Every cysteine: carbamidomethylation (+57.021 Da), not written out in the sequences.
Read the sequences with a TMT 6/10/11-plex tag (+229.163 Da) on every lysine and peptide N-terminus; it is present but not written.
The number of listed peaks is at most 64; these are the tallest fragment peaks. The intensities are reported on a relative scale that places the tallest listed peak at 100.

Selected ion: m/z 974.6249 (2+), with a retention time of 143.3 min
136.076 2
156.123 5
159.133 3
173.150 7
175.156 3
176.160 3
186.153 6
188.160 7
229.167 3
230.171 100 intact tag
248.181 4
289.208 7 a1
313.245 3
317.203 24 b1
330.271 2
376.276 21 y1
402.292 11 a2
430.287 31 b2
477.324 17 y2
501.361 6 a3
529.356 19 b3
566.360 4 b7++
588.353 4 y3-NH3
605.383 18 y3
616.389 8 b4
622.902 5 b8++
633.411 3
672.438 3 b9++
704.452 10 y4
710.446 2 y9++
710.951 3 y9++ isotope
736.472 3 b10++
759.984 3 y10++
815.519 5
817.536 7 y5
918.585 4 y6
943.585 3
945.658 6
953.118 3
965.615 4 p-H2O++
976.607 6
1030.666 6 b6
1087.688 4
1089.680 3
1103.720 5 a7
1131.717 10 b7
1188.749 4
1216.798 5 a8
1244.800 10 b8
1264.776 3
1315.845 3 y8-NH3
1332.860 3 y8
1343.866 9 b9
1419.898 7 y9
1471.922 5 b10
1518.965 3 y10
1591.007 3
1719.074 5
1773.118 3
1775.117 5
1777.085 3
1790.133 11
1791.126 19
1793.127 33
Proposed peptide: SLVSKGTLVQTK
Probability: 0.99
Competing matches: none found
Modified residues: only the fixed ones
Chemical formula: C79[13C]12H161N18[15N]3O24
Error: +0.8 ppm
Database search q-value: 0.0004
Observed mass: 1947.235 Da
Order not shown by the fragments: K5-G6

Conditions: Sampled organism(s): Mus musculus. Experimental condition: strain: C3H/10T1/2; material: cell lysate; extract: 4xS1m aptamer RNA pulldown, RNase A eluate. Proteolysis was carried out with trypsin. Peptides were fragmented with HCD and the spectra were recorded on LTQ Orbitrap Elite.